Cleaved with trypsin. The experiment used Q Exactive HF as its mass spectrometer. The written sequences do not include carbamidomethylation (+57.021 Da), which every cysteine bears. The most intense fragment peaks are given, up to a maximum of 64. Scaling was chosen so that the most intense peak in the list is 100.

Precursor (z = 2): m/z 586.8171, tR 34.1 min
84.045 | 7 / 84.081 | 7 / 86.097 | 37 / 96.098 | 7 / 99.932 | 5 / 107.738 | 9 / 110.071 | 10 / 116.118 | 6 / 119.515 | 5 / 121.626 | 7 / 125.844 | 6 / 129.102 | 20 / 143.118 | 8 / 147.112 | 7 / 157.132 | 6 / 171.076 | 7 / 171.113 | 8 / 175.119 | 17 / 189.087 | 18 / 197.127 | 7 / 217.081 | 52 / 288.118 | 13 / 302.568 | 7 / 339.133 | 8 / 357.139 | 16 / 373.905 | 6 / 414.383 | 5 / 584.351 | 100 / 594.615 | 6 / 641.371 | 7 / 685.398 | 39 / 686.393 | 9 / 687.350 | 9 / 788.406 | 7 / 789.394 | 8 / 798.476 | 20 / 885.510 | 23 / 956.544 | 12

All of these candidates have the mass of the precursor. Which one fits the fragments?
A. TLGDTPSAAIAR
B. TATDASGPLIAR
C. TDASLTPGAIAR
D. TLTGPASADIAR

Option: C; peptide: TDASLTPGAIAR.

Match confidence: 99%
Peaks accounted for: {"584.351": "y6", "217.081": "b2", "685.398": "y7", "86.097": "Imm-L/I", "885.510": "y9", "798.476": "y8", "189.087": "a2", "175.119": "y1", "357.139": "b4-H2O", "288.118": "b3", "956.544": "y10"}